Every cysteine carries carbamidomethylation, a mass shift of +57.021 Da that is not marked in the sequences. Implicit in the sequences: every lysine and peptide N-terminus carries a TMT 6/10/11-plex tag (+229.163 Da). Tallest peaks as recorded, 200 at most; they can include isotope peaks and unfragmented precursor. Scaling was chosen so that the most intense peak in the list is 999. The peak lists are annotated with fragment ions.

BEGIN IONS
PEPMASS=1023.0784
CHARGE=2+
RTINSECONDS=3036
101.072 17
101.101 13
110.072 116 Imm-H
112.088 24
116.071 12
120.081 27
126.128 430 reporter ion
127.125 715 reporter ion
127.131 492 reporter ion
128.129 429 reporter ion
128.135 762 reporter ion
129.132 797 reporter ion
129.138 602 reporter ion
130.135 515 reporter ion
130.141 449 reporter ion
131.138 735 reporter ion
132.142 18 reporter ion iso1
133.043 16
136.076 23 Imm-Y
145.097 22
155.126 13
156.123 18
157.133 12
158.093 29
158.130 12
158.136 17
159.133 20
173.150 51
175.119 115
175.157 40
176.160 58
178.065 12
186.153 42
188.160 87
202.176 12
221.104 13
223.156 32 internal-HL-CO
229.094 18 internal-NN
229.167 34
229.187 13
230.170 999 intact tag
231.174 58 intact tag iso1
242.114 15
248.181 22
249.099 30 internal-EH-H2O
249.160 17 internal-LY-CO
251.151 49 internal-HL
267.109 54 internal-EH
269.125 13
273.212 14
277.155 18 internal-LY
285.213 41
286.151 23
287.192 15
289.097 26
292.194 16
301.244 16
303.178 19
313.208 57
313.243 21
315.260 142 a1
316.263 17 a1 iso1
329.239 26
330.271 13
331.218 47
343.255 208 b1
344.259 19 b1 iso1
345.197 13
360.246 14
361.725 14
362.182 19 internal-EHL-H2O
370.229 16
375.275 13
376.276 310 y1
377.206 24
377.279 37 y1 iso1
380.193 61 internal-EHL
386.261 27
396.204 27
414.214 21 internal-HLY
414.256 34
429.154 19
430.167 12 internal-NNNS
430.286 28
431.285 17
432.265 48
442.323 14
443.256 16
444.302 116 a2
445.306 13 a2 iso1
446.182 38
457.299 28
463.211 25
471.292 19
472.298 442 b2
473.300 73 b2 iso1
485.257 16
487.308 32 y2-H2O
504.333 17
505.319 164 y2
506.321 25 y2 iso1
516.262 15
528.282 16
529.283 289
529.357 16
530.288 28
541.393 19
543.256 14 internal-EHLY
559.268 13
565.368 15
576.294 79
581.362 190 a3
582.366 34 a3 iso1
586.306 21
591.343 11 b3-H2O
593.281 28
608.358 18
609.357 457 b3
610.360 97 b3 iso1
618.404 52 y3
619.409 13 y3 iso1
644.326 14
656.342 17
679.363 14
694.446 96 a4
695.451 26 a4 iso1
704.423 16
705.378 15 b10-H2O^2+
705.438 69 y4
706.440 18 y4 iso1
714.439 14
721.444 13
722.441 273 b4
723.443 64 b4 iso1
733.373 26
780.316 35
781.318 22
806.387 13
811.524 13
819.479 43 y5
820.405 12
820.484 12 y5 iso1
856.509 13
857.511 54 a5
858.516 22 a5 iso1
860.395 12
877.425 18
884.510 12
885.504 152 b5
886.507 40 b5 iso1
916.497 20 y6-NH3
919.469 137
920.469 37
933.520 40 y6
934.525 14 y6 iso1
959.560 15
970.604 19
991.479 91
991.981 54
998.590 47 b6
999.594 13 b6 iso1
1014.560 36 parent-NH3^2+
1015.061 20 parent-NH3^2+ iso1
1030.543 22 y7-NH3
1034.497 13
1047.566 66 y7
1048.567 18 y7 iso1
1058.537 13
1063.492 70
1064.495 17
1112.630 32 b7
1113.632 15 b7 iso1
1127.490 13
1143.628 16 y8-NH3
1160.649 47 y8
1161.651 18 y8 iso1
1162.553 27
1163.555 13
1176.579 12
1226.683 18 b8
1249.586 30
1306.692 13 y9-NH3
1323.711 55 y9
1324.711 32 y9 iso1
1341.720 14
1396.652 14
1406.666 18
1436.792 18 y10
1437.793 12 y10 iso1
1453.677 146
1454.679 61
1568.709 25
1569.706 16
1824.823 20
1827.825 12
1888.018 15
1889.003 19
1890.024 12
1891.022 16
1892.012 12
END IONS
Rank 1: LEHLYLNNNSIEK
ID confidence: very high
Molecular formula: C86[13C]8H151N21[15N]2O27; Calculated mass: 2044.1359 Da; Precursor error: +3.1 ppm; Share of listed intensity explained: 77%; From protein: Prolargin (Prelp, Q9JK53); Protein positions: 309-321; Organism: Mus musculus; Precursor neutral mass: 2044.142 Da

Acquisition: The sample was obtained from Mus musculus. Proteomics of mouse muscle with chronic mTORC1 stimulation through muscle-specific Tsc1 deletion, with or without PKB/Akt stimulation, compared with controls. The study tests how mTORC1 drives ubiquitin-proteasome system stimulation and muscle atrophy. Conditions of this sample: material: skeletal muscle. Proteins were subjected to digestion with trypsin. Instrument: Q Exactive HF.